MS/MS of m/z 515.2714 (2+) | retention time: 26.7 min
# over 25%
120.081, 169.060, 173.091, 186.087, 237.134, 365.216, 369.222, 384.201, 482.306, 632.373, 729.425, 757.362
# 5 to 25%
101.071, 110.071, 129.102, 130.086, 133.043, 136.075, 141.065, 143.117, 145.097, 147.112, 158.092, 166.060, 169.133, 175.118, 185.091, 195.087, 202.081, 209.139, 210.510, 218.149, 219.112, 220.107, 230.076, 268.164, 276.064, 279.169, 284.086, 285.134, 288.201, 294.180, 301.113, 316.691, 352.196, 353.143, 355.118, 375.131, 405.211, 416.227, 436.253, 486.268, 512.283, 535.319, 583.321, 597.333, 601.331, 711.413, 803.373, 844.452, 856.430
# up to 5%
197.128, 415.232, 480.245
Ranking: {"ANDPPVAFAK": "99%"}
Calculated monoisotopic mass: 1028.5291 Da; Mass error: -0.8 ppm; Intensity explained: 48%; Backbone bonds with an ion: 8 of 9; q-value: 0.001
Peak assignments: y7+ at 729.425 | y6+ at 632.373 | y3+ at 365.216 | b2+ at 186.087 | immonium F at 120.081 | b2-NH3+ at 169.060 | b3+ at 301.113 | y1+ at 147.112 | b3-NH3+ at 284.086 | y4+ at 436.253 | y8+ at 844.452 | y1-H2O+ at 129.102 | internal-ND at 230.076 | internal-PPVAFA at 583.321 | a2+ at 158.092 | y2+ at 218.149 | internal-PPV at 294.180 | internal-PVAFA at 486.268 | y6++ at 316.691 | internal-PPVAF at 512.283 | y5+ at 535.319 | y5++ at 268.164 | y1-NH3+ at 130.086 | internal-ND-CO at 202.081 | internal-PV-CO at 169.133 | internal-AF at 219.112 | internal-PVAF at 415.232 | internal-PV at 197.128

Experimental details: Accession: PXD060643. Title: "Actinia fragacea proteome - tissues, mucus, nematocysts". organism=Actinia fragacea. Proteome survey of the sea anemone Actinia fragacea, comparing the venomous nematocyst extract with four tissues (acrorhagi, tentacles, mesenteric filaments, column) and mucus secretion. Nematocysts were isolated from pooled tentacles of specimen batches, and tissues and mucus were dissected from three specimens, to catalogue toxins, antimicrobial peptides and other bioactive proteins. Enzyme: trypsin. MS/MS on Q Exactive HF, fragmentation by HCD.